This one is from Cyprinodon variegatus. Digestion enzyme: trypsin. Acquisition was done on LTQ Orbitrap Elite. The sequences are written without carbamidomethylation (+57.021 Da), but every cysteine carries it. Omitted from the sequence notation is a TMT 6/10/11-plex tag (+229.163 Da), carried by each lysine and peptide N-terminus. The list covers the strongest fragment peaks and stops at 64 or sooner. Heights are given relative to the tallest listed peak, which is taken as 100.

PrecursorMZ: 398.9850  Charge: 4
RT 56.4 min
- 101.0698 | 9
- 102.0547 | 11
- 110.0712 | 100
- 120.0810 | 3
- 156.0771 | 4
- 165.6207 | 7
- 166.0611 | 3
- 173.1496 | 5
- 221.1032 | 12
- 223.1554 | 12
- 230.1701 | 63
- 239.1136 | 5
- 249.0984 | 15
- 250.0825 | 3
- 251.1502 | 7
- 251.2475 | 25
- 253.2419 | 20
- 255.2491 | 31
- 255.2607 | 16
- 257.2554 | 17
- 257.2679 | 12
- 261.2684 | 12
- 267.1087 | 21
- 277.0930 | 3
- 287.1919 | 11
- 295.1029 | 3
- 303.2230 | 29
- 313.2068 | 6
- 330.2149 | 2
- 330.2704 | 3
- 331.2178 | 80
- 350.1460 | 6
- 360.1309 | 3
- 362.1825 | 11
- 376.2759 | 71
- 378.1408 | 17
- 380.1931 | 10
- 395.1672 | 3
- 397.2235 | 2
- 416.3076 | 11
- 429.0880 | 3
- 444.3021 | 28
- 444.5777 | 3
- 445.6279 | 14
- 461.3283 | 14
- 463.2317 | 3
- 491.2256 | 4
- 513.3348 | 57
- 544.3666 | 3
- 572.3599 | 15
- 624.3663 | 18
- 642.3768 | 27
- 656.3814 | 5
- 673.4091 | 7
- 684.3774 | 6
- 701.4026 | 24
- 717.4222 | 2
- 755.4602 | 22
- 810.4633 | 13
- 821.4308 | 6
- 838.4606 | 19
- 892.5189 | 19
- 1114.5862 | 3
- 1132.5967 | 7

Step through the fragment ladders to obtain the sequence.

The precursor m/z of 398.9850 at charge 4+ translates to a neutral mass of 1591.911 Da.

y series from the C-terminal end, starting value H2O + H+ (19.018):
y1 376.2759: +357.2581 = K(+229.16)
y2 513.3348: +137.0589 = H
y3 642.3768: +129.0420 = E
y4 755.4602: +113.0834 = L/I
y5 892.5189: +137.0587 = H
Mass difference, last y ion to MH+: 700.40 = unidentified residues

The b ions, taken from the N-terminus, build up from a proton (1.007):
b1 331.2178: +330.2105 = T with the terminal +229.16
b2 444.3021: +113.0843 = L/I
b3 572.3599: +128.0578 = Q
b4 701.4026: +129.0427 = E
b5 838.4606: +137.0580 = H

Peptide: TLQEHLEHK | calculated mass: 1591.909 Da. The ladders do not distinguish L from I.

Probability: 0.99
Matched peaks: [(110.0712, "imm(H)"), (331.2178, "b1"), (376.2759, "y1"), (230.1701, "intact tag"), (513.3348, "y2"), (303.2230, "a1"), (444.3021, "b2"), (642.3768, "y3"), (701.4026, "b4"), (755.4602, "y4"), (267.1087, "int EH"), (838.4606, "b5"), (892.5189, "y5"), (624.3663, "y3-H2O"), (572.3599, "b3"), (249.0984, "int EH-H2O"), (810.4633, "a5"), (223.1554, "int HL-CO"), (416.3076, "a2"), (362.1825, "int EHL-H2O"), (102.0547, "imm(E)"), (380.1931, "int EHL"), (101.0698, "imm(Q)"), (673.4091, "a4"), (251.1502, "int HL"), (1132.5967, "y7-NH3"), (821.4308, "b5-NH3"), (684.3774, "b4-NH3"), (239.1136, "int EH-CO"), (544.3666, "a3"), (395.1672, "int QEH")]